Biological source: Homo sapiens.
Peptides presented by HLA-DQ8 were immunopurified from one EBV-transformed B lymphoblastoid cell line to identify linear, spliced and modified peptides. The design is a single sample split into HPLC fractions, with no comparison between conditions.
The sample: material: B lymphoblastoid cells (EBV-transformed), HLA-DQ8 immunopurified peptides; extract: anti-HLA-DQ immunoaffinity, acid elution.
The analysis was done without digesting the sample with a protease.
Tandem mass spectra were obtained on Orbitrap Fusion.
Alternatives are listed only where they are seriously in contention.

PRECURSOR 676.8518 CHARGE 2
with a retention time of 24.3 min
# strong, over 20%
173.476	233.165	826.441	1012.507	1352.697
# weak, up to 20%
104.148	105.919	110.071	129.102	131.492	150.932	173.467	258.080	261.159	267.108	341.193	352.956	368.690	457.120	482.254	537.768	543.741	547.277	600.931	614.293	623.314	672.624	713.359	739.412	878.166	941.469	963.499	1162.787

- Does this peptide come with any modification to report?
  No.

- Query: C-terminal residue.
  It is lysine (K).

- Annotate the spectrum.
  341.193 -> y3, 739.412 -> y7, 826.441 -> y8, 963.499 -> y9, 482.254 -> y9++, 261.159 -> b2, 614.293 -> b5, 713.359 -> b6, 941.469 -> b8, 1012.507 -> b9, 129.102 -> y1-H2O, 623.314 -> y6-NH3, 537.768 -> y10-H2O++, 233.165 -> a2, 1352.697 -> p, 267.108 -> internal EH, 110.071 -> H immonium

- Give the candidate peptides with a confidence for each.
  FIEHSVEVAHGK
Confidence: secure

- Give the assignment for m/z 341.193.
  The m/z 341.193 peak is y3, meaning the last 3 residues (HGK), charge 1+.

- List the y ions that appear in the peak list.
  y3, y7, y8 and y9.